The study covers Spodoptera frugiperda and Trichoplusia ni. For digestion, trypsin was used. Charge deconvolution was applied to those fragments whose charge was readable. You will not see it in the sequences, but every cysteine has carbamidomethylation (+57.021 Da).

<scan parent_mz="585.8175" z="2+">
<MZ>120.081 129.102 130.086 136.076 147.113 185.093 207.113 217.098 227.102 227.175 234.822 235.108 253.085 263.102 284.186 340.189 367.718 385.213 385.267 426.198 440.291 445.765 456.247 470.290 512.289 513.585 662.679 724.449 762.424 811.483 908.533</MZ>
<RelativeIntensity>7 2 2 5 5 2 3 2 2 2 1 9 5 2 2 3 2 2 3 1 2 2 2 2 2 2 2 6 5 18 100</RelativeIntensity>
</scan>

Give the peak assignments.
908.533 y8; 811.483 y7; 235.108 a2; 120.081 imm. F; 724.449 y6; 147.113 y1; 440.291 y4; 263.102 b2; 129.102 y1-H2O; 445.765 y8-H2O^2; 512.289 y9^2; 185.093 internal PS; 130.086 y1-NH3

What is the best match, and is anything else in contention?
FDPSQRPPVK
P(correct): 0.99
Also possible: none

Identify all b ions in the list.
b2.

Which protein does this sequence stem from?
Stromelysin-3 isoform X1 (LOC118262242, A0A9R0CU45, Spodoptera frugiperda), residues 448 to 457 (not unique: other genes encoding it, 2).

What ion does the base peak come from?
That's y8 at m/z 908.533, in other words the last 8 residues (PSQRPPVK), charge 1+.

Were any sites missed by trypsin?
No missed cleavages.